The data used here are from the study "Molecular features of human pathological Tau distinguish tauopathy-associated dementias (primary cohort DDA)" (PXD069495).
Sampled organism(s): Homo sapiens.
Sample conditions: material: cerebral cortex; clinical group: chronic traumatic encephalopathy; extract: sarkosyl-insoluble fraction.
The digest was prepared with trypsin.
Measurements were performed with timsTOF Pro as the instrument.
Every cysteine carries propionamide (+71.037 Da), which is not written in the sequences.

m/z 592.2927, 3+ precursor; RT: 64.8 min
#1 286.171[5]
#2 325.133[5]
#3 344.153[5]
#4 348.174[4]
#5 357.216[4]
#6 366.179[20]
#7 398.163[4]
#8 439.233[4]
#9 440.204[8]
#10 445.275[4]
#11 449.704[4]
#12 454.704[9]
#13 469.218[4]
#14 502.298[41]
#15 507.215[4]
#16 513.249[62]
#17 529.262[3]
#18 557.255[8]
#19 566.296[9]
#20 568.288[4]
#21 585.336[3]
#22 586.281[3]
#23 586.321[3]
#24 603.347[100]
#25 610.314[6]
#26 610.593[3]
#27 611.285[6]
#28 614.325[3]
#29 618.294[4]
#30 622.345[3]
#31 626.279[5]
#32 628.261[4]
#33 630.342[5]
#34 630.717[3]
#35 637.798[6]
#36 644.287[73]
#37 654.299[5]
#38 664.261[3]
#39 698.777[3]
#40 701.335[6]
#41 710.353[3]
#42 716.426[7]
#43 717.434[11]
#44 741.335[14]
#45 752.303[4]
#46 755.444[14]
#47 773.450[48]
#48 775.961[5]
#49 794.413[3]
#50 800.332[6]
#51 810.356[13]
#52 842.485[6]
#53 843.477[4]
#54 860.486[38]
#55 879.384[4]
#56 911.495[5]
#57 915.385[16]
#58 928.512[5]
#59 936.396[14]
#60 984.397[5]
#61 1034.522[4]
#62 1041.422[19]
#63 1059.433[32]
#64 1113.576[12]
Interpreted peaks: y4 (445.275), y5 (502.298), y6 (603.347), y7 (716.426), y8 (773.450), y9 (860.486), y10 (1034.522), y11++ (566.296), b3 (366.179), b4 (513.249), b5 (644.287), b6 (741.335), b7 (915.385), b9 (1059.433), y3-NH3 (357.216), y6-H2O (585.336), y6-NH3 (586.321), y8-H2O (755.444), y9-H2O (842.485), y11-H2O (1113.576), b5-H2O (626.279), b8-H2O (984.397), b9-H2O (1041.422), prec-H2O+++ (586.281), int(TGAN) (344.153), int(IHFM) (529.262)
Assignment: DIHFMPCSGLTGANLK (prob. 0.60); alternatively DIHFMPCSGLTGANIK (prob. 0.40)
Leucine and isoleucine cannot be told apart here.
Observed mass: 1773.856 Da